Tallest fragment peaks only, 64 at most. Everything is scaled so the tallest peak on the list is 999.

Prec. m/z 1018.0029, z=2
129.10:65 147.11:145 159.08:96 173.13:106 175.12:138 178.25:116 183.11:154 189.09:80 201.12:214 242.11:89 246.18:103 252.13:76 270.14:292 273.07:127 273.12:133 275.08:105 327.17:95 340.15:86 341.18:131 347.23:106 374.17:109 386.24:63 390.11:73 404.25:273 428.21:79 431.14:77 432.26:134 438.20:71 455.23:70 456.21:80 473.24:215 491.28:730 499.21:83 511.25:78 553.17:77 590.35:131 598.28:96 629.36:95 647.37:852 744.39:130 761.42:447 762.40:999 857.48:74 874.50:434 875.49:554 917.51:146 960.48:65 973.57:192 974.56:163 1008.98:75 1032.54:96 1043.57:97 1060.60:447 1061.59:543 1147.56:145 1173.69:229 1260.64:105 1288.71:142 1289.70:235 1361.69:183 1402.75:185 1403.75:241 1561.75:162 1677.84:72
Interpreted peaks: y1 (147.11), y2 (246.18), y3 (347.23), y4 (404.25), y5 (491.28), y6 (590.35), y7 (647.37), y8 (761.42), y9 (874.50), y10 (973.57), y11 (1060.60), y12 (1173.69), y13 (1288.71), y14 (1402.75), b2 (201.12), b5 (473.24), y1-H2O (129.10), y4-H2O (386.24), y7-H2O (629.36), y8-NH3 (744.39), y9-NH3 (857.48), y11-NH3 (1043.57), b2-H2O (183.11), b3-H2O (270.14), b4-H2O (341.18), b5-H2O (455.23), b5-NH3 (456.21), a2 (173.13), internal SA (159.08), internal TS (189.09), internal SAN (273.12), internal NC(+57.02) (275.08), internal TSAN (374.17), internal C(+57.02)ND (390.11), y14 13C (1403.75)
Candidate: VTSANC(+57.02)NDLSVINGVSGTVK (good, 90%)
Modifications: carbamidomethylation on C6; Calculated monoisotopic mass: 2034.0052 Da; Intensity explained: 59%; Cleavages seen: 16 of 19; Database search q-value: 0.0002; Order not shown by the fragments: V1-T2, S3-N5

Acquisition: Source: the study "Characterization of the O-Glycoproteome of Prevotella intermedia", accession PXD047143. The sample derives from Prevotella intermedia ATCC 25611 = DSM 20706. Sample details: strain: ATCC 25611. The proteins underwent trypsin digestion. MS/MS acquired on Orbitrap Fusion Lumos.